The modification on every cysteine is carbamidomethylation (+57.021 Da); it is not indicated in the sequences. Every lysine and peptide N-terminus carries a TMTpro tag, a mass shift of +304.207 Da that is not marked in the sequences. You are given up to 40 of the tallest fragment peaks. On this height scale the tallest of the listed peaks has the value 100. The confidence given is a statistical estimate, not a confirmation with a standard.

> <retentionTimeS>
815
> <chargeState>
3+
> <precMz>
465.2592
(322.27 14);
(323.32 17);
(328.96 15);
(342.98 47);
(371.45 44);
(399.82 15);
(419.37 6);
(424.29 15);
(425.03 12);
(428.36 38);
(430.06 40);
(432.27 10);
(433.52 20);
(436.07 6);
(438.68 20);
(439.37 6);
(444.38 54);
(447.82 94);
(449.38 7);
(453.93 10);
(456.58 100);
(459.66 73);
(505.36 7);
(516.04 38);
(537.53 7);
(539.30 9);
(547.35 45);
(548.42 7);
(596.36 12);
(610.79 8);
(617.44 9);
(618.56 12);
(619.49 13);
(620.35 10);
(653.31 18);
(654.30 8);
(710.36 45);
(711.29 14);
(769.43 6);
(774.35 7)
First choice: GGQHGGGPGPLR [0.99]
Modifications: only the fixed ones
Molecular formula: C53[13C]7H97N19[15N]2O17
Calculated monoisotopic mass: 1392.7547 Da
Precursor mass error: +0.8 ppm
Cleavages seen: 6 of 11
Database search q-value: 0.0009
Protein match: Zinc finger protein ZXDC (ZXDC, Q2QGD7)
Position in protein: 14-25
Protein's organism: Homo sapiens
Precursor neutral mass: 1392.756 Da
Annotation: [(342.98, "b4++"), (371.45, "b5++"), (399.82, "b6++"), (424.29, "y9++ or y4-H2O"), (428.36, "b7++"), (459.66, "p-H2O+++"), (505.36, "b9++"), (539.30, "y5"), (547.35, "b3"), (548.42, "b3 iso1"), (596.36, "y6"), (653.31, "y7"), (654.30, "y7 iso1"), (710.36, "y8"), (711.29, "y8 iso1")]

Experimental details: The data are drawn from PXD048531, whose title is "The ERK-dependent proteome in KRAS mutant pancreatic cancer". The sample material stems from Homo sapiens. Experimental condition: material: cultured cells; health: pancreatic ductal adenocarcinoma (KRAS mutant); extract: total peptides (global proteome); multiplexed conditions: SCH772984 1 uM vs vehicle (DMSO), 1 h and 24 h; fraction: 16. Digestion: trypsin. Mass spectrometer: Orbitrap Fusion Lumos. Fragmentation method: CID. Fragment m/z values are accurate only to about 0.5.